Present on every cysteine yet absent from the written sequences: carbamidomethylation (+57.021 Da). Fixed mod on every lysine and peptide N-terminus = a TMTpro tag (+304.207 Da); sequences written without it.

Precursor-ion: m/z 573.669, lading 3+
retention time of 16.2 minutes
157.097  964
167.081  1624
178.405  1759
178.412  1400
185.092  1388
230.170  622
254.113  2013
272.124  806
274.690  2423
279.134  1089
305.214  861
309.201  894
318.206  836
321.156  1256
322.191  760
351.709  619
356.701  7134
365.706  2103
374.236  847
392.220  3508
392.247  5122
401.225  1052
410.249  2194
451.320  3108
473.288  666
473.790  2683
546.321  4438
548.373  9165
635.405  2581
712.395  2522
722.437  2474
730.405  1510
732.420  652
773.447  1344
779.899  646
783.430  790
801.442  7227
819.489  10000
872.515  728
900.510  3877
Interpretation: SPGPSAVPSSPK
Confidence in the match: almost certain
Formula: C64[13C]14H129N15[15N]4O23
Share of listed intensity explained: 72%
Protein: BAG family molecular chaperone regulator 3 (BAG3, O95817)
Protein positions: 377-388
Protein's organism: Homo sapiens
Precursor neutral mass: 1717.985 Da
Termini: one end was not made by the enzyme
Interpreted peaks:
PS-CO internal: 157.097
PS-H2O internal: 167.081
PS internal: 185.092
PSS-H2O internal: 254.113
PSS internal: 272.124
y(2)++: 274.690
whole tag: 305.214
y(3)-H2O++: 309.201
y(3)++: 318.206
b(1): 392.247
y(5)++: 410.249
y(1): 451.320
b(3): 546.321
y(2): 548.373
y(3): 635.405
b(5)-H2O: 712.395
y(4): 722.437
b(5): 730.405
a(6): 773.447
b(6)-H2O: 783.430
b(6): 801.442
y(5): 819.489
a(7): 872.515
b(7): 900.510

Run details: Sample origin: Homo sapiens. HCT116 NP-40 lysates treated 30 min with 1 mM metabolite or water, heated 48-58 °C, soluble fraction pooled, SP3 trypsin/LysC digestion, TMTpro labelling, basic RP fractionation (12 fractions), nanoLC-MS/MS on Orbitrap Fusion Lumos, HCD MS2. The sample: strain: HCT116; material: cell lysate; extract: soluble fraction after 48-58 °C heat gradient; multiplexed treatments: water control, O-acetyl-ADP-ribose, ADP-ribose, nicotinamide, NAD, AMP (1 mM each). Proteolysis: trypsin. Precursors were fragmented using HCD; instrument: Orbitrap Fusion Lumos.